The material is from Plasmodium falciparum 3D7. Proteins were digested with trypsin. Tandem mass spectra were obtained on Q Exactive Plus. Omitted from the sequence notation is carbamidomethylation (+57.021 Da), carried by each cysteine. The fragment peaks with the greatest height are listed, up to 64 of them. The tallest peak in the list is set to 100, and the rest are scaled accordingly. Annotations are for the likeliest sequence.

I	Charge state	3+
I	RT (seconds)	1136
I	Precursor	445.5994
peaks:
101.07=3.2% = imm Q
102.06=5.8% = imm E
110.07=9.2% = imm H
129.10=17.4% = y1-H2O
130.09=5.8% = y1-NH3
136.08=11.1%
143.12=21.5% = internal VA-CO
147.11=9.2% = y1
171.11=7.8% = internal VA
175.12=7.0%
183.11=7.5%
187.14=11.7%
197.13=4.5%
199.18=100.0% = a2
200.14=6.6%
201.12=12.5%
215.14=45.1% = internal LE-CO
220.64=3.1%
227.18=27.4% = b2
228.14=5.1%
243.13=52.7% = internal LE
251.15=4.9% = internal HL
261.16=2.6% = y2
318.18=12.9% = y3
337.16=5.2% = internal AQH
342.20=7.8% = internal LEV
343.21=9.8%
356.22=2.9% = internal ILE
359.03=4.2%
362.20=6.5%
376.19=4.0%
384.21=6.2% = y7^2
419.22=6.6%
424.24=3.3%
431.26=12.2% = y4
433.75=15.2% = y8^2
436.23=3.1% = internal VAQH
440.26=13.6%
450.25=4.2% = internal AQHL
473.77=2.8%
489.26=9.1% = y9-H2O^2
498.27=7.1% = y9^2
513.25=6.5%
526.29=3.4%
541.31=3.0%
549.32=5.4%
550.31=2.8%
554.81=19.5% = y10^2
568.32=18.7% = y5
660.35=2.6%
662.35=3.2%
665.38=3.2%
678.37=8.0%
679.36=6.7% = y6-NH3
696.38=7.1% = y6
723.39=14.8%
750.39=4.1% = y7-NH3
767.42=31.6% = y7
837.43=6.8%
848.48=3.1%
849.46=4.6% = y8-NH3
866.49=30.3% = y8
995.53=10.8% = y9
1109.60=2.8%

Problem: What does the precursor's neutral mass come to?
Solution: The expression (m/z − 1.00728) × 3 evaluates to 1333.776 Da.

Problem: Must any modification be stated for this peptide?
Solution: No, nothing to report.

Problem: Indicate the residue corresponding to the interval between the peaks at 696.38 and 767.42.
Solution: Spacing 71.04 -> alanine (A), residue mass 71.04.

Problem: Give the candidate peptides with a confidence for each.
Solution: LILEVAQHLGNK (prob. 99%)